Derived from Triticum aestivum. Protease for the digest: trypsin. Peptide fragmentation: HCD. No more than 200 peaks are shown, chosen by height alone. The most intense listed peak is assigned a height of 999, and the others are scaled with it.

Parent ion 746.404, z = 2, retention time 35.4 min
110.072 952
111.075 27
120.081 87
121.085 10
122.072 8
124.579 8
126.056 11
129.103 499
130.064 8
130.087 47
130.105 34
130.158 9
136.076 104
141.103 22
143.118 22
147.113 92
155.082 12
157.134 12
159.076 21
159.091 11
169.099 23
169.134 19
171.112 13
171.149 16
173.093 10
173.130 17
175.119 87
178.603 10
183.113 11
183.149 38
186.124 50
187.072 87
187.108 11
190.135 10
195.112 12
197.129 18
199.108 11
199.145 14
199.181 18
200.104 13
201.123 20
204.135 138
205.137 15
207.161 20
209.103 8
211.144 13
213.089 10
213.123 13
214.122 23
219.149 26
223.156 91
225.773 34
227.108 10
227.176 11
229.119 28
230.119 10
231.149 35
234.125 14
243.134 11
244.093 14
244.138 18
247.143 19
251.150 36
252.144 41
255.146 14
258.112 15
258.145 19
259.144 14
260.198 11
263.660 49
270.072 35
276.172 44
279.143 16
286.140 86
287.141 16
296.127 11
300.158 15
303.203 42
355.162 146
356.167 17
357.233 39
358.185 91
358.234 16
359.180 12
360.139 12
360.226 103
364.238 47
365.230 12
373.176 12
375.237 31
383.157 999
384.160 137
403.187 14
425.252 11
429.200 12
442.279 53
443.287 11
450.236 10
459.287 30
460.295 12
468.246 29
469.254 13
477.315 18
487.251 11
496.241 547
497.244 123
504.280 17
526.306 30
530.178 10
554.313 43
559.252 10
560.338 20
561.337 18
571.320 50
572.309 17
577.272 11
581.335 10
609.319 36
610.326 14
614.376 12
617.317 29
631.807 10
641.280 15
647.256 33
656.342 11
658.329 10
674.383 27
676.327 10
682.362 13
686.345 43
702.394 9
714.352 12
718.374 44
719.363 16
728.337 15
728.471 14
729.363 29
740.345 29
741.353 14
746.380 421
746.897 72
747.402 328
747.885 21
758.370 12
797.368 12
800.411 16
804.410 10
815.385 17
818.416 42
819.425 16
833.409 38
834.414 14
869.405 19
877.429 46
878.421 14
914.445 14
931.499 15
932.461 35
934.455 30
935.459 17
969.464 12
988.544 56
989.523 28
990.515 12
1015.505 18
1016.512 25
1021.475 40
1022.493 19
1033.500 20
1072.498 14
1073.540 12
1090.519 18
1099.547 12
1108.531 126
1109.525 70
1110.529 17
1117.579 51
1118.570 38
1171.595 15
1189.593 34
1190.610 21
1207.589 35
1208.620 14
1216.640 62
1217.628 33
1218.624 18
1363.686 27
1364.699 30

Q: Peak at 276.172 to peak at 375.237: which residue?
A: The match is valine (V): gap 99.065, residue mass 99.068.

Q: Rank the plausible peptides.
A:
1. KFVEGIEETVGVGK (99%)

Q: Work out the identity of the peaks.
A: 120.081 is immonium F, 121.085 is immonium F isotope, 129.103 is y1-H2O, 130.087 is y1-NH3, 130.105 is y1-H2O isotope, 147.113 is y1, 186.124 is y2-H2O, 187.108 is y2-NH3, 204.135 is y2, 205.137 is y2 isotope, 259.144 is b2-NH3, 276.172 is b2, 303.203 is y3, 357.233 is b3-H2O, 358.234 is b3-H2O isotope, 360.226 is y4, 375.237 is b3, 459.287 is y5, 460.295 is y5 isotope, 487.251 is b4-NH3, 504.280 is b4, 560.338 is y6, 674.383 is b6, 682.362 is y13++, 800.411 is y8-H2O, 818.416 is y8, 819.425 is y8 isotope, 914.445 is b8-H2O, 931.499 is y9, 932.461 is b8, 988.544 is y10, 1015.505 is b9-H2O, 1016.512 is b9-NH3, 1033.500 is b9, 1099.547 is y11-H2O, 1117.579 is y11, 1171.595 is b11-H2O, 1189.593 is b11, 1216.640 is y12, 1363.686 is y13, 1364.699 is y13 isotope

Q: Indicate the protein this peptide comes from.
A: Phospholipase D (LOC123069109, A0A9R1JT54), residues 36 to 49 (other genes whose proteins hold it: 2).

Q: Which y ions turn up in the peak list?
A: y1, y2, y3, y4, y5, y6, y8, y9, y10, y11, y12 and y13.

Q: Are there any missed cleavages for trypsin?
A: 1 found, after K1.